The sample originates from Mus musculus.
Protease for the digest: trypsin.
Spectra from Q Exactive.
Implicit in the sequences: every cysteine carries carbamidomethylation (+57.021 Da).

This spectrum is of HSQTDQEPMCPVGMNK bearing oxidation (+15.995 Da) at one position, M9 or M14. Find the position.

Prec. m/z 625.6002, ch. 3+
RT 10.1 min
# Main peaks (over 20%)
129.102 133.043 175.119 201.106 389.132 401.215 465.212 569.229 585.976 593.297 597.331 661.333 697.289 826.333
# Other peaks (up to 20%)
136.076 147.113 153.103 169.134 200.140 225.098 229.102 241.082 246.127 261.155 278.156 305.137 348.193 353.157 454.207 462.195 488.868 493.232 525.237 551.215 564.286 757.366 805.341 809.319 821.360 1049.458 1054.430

Take y4 at 465.212, y6 at 661.333 and y7 at 821.360: this evidence fits M14 and not M9. site: M14 | peptide: HSQTDQEPMCPVGM(+15.99)NK.

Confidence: 99%
Ion assignments: [(129.102, "y1-H2O"), (133.043, "imm(C(cam))"), (147.113, "y1"), (201.106, "int(PM-CO)"), (225.098, "b2"), (229.102, "int(PM)"), (261.155, "y2"), (353.157, "b3"), (389.132, "int(PMC)"), (401.215, "y4-CH4SO"), (454.207, "b4"), (462.195, "b8²⁺"), (465.212, "y4"), (493.232, "y9-CH4SO²⁺"), (525.237, "y9²⁺"), (551.215, "b5-H2O"), (564.286, "y5"), (569.229, "b5"), (597.331, "y6-CH4SO"), (661.333, "y6"), (697.289, "b6"), (757.366, "y7-CH4SO"), (809.319, "b7-NH3"), (821.360, "y7"), (826.333, "b7"), (1049.458, "y9"), (1054.430, "b9")]